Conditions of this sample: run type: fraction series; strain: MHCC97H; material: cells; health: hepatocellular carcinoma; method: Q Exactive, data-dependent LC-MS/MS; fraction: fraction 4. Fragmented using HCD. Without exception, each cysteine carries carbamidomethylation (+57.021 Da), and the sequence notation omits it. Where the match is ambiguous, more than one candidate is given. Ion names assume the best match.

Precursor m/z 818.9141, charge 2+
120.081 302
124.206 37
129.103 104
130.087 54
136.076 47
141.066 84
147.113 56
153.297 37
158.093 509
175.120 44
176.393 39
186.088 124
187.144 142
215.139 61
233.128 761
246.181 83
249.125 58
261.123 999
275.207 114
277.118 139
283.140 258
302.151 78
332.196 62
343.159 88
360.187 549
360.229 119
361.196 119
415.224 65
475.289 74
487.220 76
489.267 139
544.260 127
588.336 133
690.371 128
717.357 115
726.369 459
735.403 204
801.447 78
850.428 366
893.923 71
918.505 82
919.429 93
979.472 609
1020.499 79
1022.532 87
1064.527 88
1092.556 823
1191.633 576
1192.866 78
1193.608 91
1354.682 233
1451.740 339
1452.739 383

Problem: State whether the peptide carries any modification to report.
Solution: Modifications to report: none.

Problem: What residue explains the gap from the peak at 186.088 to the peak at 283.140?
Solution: With a residue mass of 97.053, proline (P) matches the gap of 97.052.

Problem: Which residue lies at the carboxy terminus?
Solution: Residue: lysine (K).

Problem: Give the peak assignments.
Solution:
147.11 y1 +K
246.18 y2 +V
360.23 y3 +N
489.27 y4 +E
588.34 y5 +V
735.40 y6 +F
850.43 y7 +D
979.47 y8 +E
1092.56 y9 +L
1191.63 y10 +V
1354.68 y11 +Y
1451.74 y12 +P
726.37 y12++
186.09 b2 +NA
283.14 b3 +P
129.10 y1-H2O
130.09 y1-NH3
158.09 a2
233.13 internal-PY-CO
261.12 internal-PY
343.16 internal-VEN
120.08 imm. F
136.08 imm. Y
1452.74 y12 isotope

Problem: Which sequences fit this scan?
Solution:
  NAPYVLEDFVENVK (confidence 0.99)

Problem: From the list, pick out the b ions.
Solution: b2 and b3.

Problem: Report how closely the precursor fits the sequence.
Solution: A theoretical m/z of 818.9145 puts the error at -0.5 ppm.